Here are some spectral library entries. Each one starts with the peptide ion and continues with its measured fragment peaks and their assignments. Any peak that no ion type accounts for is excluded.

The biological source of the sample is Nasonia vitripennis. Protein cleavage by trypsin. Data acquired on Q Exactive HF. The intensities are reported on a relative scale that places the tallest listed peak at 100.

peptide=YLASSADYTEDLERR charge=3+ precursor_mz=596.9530
<pre>
> 136.08 69 <imm. Y>
> 157.13 2 <int. LA-CO>
> 159.08 2 <int. AS>
> 175.12 10 <y1>
> 185.13 1 <int. LA>
> 249.16 60 <a2>
> 277.15 17 <b2>
> 287.18 2 <y4++>
> 331.22 7 <y2>
> 348.19 2 <b3>
> 541.27 23 <y8++>
> 573.34 8 <y4>
> 598.78 3 <y9++>
> 634.30 4 <y10++>
> 671.34 1 <y5-NH3>
> 677.82 11 <y11++>
> 721.33 21 <y12++>
> 747.84 7 <y13-H2O++>
> 756.85 100 <y13++>
> 800.39 2 <y6-NH3>
> 813.39 16 <y14++>
> 901.43 3 <y7-NH3>
> 1179.53 2 <y9-NH3>
</pre>
Match confidence: firm, 99%

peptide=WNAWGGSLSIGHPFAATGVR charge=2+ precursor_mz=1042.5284
<pre>
> 159.09 13 <imm. W>
> 175.12 12 <y1>
> 201.12 8 <int. SL>
> 284.10 9 <b2-NH3>
> 301.13 21 <b2>
> 372.17 36 <b3>
> 432.26 9 <y4>
> 503.29 12 <y5>
> 574.33 9 <y6>
> 615.26 7 <b5>
> 735.40 6 <y15++>
> 763.91 16 <y16++>
> 801.43 7 <y8-NH3>
> 818.45 100 <y8>
> 856.94 17 <y17++>
> 892.47 20 <y18++>
> 949.48 8 <y19++>
> 955.50 22 <y9>
> 1012.53 59 <y10>
> 1033.52 10 <prec-H2O++>
> 1034.01 32 <prec-NH3++>
> 1125.62 17 <y11>
> 1212.64 41 <y12>
> 1238.60 9 <a12>
> 1266.60 20 <b12>
> 1325.73 15 <y13>
> 1412.77 9 <y14>
> 1469.78 15 <y15>
> 1526.81 50 <y16>
> 1712.90 12 <y17>
> 1783.92 6 <y18>
</pre>
Match confidence: firm, 99%

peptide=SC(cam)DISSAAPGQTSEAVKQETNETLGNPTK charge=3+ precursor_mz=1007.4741
<pre>
> 248.07 12 <b2>
> 345.21 14 <y3>
> 363.10 61 <b3>
> 448.18 17 <a4>
> 476.18 11 <b4>
> 516.28 10 <y5>
> 1024.48 5 <b20++>
> 1106.54 13 <y21-NH3++>
> 1115.05 100 <y21++>
> 1150.58 37 <y22++>
> 1186.09 20 <y23++>
> 1203.58 8 <y11>
> 1229.61 21 <y24++>
> 1273.12 44 <y25++>
> 1329.67 8 <y26++>
> 1331.65 11 <y12>
> 1387.16 6 <b27++>
> 1459.74 11 <y13>
</pre>
Match confidence: firm, 99%